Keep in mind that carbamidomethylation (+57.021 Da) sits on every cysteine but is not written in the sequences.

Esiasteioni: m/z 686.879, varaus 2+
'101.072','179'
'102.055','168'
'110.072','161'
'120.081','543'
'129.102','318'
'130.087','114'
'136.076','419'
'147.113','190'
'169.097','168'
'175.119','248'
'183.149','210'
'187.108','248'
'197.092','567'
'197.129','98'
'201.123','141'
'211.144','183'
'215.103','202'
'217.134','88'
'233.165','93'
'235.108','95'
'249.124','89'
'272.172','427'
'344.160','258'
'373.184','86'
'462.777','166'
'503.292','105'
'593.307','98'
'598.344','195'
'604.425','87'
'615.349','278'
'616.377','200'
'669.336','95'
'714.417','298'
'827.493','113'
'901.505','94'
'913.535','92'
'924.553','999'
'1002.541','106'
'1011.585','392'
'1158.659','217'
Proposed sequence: [Acetyl]-ATFSPIVTLEPR
ID confidence: leaning
Marked peaks: 102.06 = immonium E, 120.08 = immonium F, 175.12 = y1, 183.15 = int(PI-28), 187.11 = a2, 197.09 = b2-18, 201.12 = int(VT), 211.14 = int(PI), 215.10 = b2, 235.11 = int(FS), 249.12 = int(TF), 272.17 = y2, 344.16 = b3-18, 462.78 = y8^2, 615.35 = y5, 714.42 = y6, 827.49 = y7, 924.55 = y8, 1011.59 = y9, 1158.66 = y10

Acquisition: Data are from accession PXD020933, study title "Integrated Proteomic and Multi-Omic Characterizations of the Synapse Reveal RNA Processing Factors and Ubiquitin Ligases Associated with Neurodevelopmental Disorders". The study's record names Homo sapiens and Mus musculus. The sample: strain: hiPSC-derived induced neurons; material: induced neurons; time: 3 weeks; extract: postsynaptic density fraction. The protein sample was treated with trypsin for digestion. Measured on Q Exactive (HCD).